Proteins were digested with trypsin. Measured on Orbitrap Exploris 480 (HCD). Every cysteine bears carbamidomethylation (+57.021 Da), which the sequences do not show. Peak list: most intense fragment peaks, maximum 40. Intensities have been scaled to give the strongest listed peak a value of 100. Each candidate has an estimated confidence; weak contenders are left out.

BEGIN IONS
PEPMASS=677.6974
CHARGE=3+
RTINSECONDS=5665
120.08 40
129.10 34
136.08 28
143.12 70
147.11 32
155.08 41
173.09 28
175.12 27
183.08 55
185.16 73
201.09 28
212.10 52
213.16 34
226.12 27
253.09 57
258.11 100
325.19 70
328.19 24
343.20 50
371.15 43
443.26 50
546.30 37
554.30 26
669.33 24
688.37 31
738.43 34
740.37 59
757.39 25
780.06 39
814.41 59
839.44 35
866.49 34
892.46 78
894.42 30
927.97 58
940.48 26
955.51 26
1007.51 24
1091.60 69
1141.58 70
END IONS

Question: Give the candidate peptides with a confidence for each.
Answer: DHVGFLAVTPQQAIEHIR (99%)

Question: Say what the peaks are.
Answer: 325.19 (y5-H2O²⁺), 1091.60 (y9), 740.37 (b7), 253.09 (b2), 120.08 (F immonium), 546.30 (y9²⁺), 839.44 (b8), 866.49 (y7), 738.43 (y6), 175.12 (y1), 940.48 (b9), 554.30 (y4), 669.33 (b6)